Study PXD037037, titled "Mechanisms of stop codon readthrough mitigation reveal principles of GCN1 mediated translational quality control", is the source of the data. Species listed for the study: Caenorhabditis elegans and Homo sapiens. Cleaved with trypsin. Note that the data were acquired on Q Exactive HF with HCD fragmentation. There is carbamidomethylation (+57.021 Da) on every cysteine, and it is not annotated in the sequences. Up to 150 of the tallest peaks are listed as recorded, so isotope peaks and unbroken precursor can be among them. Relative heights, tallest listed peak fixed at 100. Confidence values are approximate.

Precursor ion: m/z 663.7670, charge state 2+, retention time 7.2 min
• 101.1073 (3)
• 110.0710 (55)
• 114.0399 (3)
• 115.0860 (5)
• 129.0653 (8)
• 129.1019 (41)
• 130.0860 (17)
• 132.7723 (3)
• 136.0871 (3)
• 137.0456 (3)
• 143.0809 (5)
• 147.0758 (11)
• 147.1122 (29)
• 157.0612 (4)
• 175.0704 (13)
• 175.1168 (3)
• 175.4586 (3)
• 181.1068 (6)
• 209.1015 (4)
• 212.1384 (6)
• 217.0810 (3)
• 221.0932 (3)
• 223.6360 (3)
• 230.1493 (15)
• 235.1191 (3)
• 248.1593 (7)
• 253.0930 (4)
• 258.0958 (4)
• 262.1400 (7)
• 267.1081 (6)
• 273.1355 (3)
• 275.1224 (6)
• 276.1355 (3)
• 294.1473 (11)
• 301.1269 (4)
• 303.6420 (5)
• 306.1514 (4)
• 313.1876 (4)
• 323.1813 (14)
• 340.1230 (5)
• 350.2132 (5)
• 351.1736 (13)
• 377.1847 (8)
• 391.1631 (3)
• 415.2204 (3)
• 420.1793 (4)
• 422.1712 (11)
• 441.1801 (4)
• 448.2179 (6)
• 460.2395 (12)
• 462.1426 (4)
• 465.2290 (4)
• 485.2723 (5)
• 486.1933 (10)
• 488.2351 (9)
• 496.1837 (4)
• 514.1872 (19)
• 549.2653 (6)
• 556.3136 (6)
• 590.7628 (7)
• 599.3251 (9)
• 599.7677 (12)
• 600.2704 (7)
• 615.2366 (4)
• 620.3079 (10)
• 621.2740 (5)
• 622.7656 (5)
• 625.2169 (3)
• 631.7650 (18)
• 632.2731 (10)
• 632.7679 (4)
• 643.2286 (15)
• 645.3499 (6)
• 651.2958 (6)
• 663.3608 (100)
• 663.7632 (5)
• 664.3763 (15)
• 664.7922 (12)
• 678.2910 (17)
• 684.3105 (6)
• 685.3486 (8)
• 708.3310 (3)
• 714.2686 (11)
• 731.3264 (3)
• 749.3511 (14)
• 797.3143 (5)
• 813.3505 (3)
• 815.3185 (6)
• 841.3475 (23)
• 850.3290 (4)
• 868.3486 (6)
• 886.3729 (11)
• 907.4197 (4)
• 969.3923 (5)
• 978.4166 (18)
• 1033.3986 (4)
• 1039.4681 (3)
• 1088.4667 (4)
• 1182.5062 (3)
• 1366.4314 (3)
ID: SSSDHEATAM(ox)M(ox)K
Probability: 0.99
Other possibilities: -
PTMs: oxidation on M10 and oxidation on M11
Precursor error: -2.5 ppm
Explained intensity: 43%
Bonds covered: 8 of 11
Protein: Outer mitochondrial transmembrane helix translocase (ATAD1, Q8NBU5)
Order not shown by the fragments: S3-H5
Peak identities: 110.0710 is immonium H; 129.1019 is y(1)-H2O; 147.1122 is y(1); 514.1872 is b(5); 631.7650 is prec-CH4SO++; 130.0860 is y(1)-NH3; 230.1493 is y(2)-CH4SO; 643.2286 is b(6); 749.3511 is y(7)-CH4SO; 175.0704 is b(2); 147.0758 is a(2); 294.1473 is y(2); 714.2686 is b(7); 620.3079 is y(6)-CH4SO; 486.1933 is a(5); 377.1847 is y(3)-CH4SO; 815.3185 is b(8); 868.3486 is b(9)-H2O; 549.2653 is y(5)-CH4SO; 684.3105 is y(6); 448.2179 is y(4)-CH4SO; 969.3923 is b(10)-CH4SO; 797.3143 is b(8)-H2O; 663.7632 is prec++; 340.1230 is SDH internal; 441.1801 is y(3); 157.0612 is b(2)-H2O; 1088.4667 is y(10)-CH4SO; 615.2366 is a(6); 496.1837 is b(5)-H2O; 1033.3986 is b(10); 813.3505 is y(7); 391.1631 is ATAM(ox) internal; 625.2169 is b(6)-H2O; 101.1073 is immonium K; 276.1355 is y(2)-H2O